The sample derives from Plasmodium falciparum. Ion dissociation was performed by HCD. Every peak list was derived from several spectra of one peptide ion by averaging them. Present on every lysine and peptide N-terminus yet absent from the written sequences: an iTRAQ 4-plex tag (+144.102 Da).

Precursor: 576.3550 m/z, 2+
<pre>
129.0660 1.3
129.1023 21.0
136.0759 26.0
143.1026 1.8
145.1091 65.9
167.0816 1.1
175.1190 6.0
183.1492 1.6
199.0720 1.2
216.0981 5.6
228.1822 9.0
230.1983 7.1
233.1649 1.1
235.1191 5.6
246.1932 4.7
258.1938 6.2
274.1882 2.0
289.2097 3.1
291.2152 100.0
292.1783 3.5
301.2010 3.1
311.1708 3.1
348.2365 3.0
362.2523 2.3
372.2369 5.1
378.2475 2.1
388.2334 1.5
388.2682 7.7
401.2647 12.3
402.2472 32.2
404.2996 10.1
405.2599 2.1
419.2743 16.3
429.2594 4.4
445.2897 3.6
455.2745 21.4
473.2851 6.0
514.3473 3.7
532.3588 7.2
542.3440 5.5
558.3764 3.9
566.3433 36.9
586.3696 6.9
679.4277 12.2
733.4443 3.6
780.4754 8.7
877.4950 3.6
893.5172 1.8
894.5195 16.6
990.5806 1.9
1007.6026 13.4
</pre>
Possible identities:
* INTLFQK 0.99
Modified residues: only the fixed ones
Chemical formula: C48[13C]6H90N12[15N]2O13
Intensity explained: 70%
Order taken from the database: none
What each peak is:
| m/z | ion |
|---|---|
| 291.2152 | y1+ |
| 419.2743 | y2+ |
| 566.3433 | y3+ |
| 679.4277 | y4+ |
| 780.4754 | y5+ |
| 894.5195 | y6+ |
| 258.1938 | b1+ |
| 372.2369 | b2+ |
| 473.2851 | b3+ |
| 586.3696 | b4+ |
| 733.4443 | b5+ |
| 274.1882 | y1-NH3+ |
| 401.2647 | y2-H2O+ |
| 402.2472 | y2-NH3+ |
| 877.4950 | y6-NH3+ |
| 455.2745 | b3-H2O+ |
| 230.1983 | a1+ |
| 445.2897 | a3+ |
| 558.3764 | a4+ |
| 216.0981 | internal NT |
| 145.1091 | tag ion |